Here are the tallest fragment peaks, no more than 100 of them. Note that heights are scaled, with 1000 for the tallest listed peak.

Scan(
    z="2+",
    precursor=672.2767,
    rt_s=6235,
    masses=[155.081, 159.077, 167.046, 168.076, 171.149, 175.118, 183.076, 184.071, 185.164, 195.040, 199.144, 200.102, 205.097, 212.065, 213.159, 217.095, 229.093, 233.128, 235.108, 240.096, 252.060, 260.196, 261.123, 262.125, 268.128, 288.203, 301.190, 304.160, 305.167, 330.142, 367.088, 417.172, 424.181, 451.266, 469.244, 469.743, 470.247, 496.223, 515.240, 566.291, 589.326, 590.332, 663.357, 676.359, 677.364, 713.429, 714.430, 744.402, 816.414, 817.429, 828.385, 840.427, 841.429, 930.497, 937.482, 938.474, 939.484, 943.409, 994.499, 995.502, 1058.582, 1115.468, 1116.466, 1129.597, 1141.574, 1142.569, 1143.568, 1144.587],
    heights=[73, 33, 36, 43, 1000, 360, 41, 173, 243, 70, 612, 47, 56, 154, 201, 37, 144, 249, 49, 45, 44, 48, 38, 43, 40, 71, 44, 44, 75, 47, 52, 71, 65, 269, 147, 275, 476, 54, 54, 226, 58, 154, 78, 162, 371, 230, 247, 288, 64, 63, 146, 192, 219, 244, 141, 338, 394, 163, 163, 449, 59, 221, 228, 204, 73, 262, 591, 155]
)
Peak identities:
175.118  y1+
212.065  b2-NH3+
229.093  b2+
288.203  y2+
451.266  y3+
566.291  y4+
828.385  y6+
943.409  y7+
1115.468  y9+
1116.466  y9+ isotope
Best hit: NNGDDDFDYLR (confidence 90%)
Modified residues: none | Molecular formula: C56H78N16O23 | Calculated monoisotopic mass: 1342.5426 Da | Error: -2.8 ppm | Bond coverage: 7 of 10 | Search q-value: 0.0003 | Source protein: Tyrosine porin OpdT (opdT, Q9I0X7) | Position in protein: 311-321 | Stretches of unproven order: G3-D4, D6-F7

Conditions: Origin (species): Pseudomonas aeruginosa PAO1. Recorded for this sample: material: cells; medium: M9 minimal medium; time: 16 h (mid-log phase). Enzyme used for proteolysis: trypsin. The mass spectrometer was Q Exactive.